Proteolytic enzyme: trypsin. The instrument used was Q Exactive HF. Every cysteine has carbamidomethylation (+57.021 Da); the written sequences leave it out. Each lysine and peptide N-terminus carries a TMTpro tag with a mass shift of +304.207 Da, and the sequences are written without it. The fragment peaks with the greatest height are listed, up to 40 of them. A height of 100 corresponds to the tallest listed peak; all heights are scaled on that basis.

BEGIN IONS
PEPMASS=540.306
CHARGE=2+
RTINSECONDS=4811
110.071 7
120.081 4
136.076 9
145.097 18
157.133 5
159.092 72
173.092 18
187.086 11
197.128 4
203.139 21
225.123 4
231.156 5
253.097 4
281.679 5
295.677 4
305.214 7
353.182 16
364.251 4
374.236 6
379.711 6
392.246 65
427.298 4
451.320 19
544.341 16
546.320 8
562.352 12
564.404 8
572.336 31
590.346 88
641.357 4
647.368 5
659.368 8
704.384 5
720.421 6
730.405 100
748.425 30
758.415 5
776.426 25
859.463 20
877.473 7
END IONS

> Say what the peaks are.
145.097 -> internal TA-28, 159.092 -> immonium W, 173.092 -> internal TA, 203.139 -> y2, 305.214 -> cleaved tag, 364.251 -> a1, 392.246 -> b1, 562.352 -> a3, 572.336 -> b3-18, 590.346 -> b3, 758.415 -> b4-18, 776.426 -> b4, 859.463 -> b5-18, 877.473 -> b5

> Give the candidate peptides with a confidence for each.
#1 SPTWTAL: 90%

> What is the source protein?
Sodium/potassium-transporting ATPase subunit alpha-2 (Atp1a2, P06686), residues 413 to 419.